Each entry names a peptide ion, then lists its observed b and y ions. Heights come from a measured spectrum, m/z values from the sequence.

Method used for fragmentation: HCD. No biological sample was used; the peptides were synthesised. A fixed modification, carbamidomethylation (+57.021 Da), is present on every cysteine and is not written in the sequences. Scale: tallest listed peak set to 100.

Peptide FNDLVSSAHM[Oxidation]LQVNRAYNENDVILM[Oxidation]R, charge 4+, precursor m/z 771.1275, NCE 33
175.119 29 y1
262.119 57 b2
322.154 6 y2
377.146 100 b3
435.238 15 y3
490.230 11 b4
548.323 23 y4
647.391 18 y5
704.351 3 y17+++
750.037 17 y18+++
802.727 7 y20+++
831.737 34 y21+++
861.933 14 y14++
864.760 18 y22+++
876.461 8 y7
902.455 11 y23+++
925.963 15 y15++
940.797 16 y24+++
982.505 27 y16++
1056.022 13 y17++
1124.552 8 y18++
1160.542 6 b20++
1218.056 6 b21++
1247.102 7 y21++

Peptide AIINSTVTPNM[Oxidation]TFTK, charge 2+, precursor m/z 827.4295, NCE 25
147.113 3 y1
185.128 37 b2
248.160 8 y2
298.213 20 b3
395.229 6 y3
412.255 15 b4
427.707 1 y7++
478.231 1 y8++
496.277 5 y4
499.287 13 b5
527.766 1 y9++
578.289 1 y10++
600.335 7 b6
621.805 2 y11++
643.312 2 y5
678.827 5 y12++
699.404 8 b7
735.369 13 y13++
757.355 3 y6
791.911 1 y14++
800.451 8 b8
854.408 82 y7
897.504 1 b9
955.455 100 y8
1054.524 40 y9
1155.571 25 y10
1158.582 1 b11
1242.604 23 y11
1259.630 1 b12
1356.646 23 y12
1406.698 1 b13
1469.730 4 y13
1507.746 1 b14

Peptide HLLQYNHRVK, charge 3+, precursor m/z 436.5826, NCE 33
147.113 24 y1
246.181 7 y2
246.650 4 b4++
251.150 100 b2
270.174 20 y4++
327.196 10 y5++
364.234 36 b3
402.282 29 y3
408.727 13 y6++
472.757 12 y7++
492.293 55 b4
529.299 41 y8++
531.783 12 b8++
539.341 66 y4
585.841 23 y9++
653.384 58 y5
655.356 13 b5
769.399 7 b6
816.448 61 y6
944.506 28 y7

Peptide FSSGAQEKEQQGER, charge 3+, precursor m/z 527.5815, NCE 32
175.119 12 y1
235.108 18 b2
361.183 11 y3
418.201 6 b8++
437.723 8 y7++
489.242 7 y4
566.273 17 y9++
601.792 15 y10++
617.300 11 y5
630.302 33 y11++
673.818 97 y12++
717.334 100 y13++
746.343 17 y6
874.438 9 y7
1003.480 8 y8

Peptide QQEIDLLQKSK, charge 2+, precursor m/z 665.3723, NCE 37
147.113 36 y1
234.145 100 y2
257.124 26 b2
358.737 3 y6++
362.240 97 y3
386.167 18 b3
416.250 2 y7++
472.792 3 y8++
490.298 45 y4
603.382 55 y5
716.466 66 y6
727.362 3 b6
831.493 97 y7
944.578 36 y8
1073.620 39 y9

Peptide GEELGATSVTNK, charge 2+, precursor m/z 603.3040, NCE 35
147.113 12 y1
187.071 100 b2
261.156 15 y2
316.114 65 b3
362.203 37 y3
389.209 2 y8++
429.198 4 b4
461.272 9 y4
486.219 2 b5
548.304 18 y5
557.257 3 b6
649.352 24 y6
720.389 16 y7
777.410 75 y8
890.494 21 y9
1019.537 8 y10

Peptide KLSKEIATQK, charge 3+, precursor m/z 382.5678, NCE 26
147.113 33 y1
275.171 11 y2
293.682 20 b5++
350.224 11 b6++
376.219 46 y3
409.243 11 y7++
447.256 100 y4
452.759 55 y8++
500.295 12 b9++
509.301 94 y9++
560.340 45 y5
689.383 28 y6
817.478 12 y7

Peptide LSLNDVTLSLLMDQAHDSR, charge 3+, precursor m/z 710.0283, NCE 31
175.119 12 y1
201.123 71 b2
257.622 3 y4++
262.151 81 y2
314.207 17 b3
357.170 2 y6++
377.178 21 y3
414.683 8 y7++
428.250 6 b4
480.204 12 y8++
514.237 27 y4
536.746 27 y9++
543.277 16 b5
585.274 24 y5
593.288 21 y10++
636.804 45 y11++
693.346 32 y12++
713.333 41 y6
743.393 7 b7
743.870 48 y13++
793.404 18 y14++
828.359 62 y7
850.917 12 y15++
907.939 15 y16++
943.509 2 b9
959.400 100 y8
964.481 7 y17++
1007.997 8 y18++
1072.484 92 y9
1185.568 37 y10
1272.600 55 y11
1385.684 14 y12
1486.732 20 y13

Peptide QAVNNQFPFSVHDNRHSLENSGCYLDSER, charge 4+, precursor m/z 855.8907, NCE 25
175.119 13 y1
200.103 24 b2
299.171 20 b3
391.194 28 y3
413.214 9 b4
506.221 32 y4
619.305 30 y5
685.336 9 b12++
730.319 21 y18+++
782.368 43 y6
792.352 11 y20+++
802.384 12 b7
873.726 100 y22+++
922.749 44 y23+++
965.435 10 y24+++
968.932 31 y16++
1003.450 30 y25+++
1026.445 13 y17++
1041.464 52 y26+++
1074.487 29 y27+++
1094.975 36 y18++
1188.025 20 y20++
1310.086 58 y22++
1383.620 13 y23++

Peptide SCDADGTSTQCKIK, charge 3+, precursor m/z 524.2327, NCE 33
147.113 35 y1
248.070 58 b2
260.197 13 y2
363.097 17 b3
432.734 16 y7++
483.258 14 y8++
511.769 42 y9++
548.323 30 y4
569.282 39 y10++
604.801 54 y11++
662.314 100 y12++
676.381 13 y5
742.329 19 y13++
777.429 27 y6
864.461 56 y7
1022.530 25 y9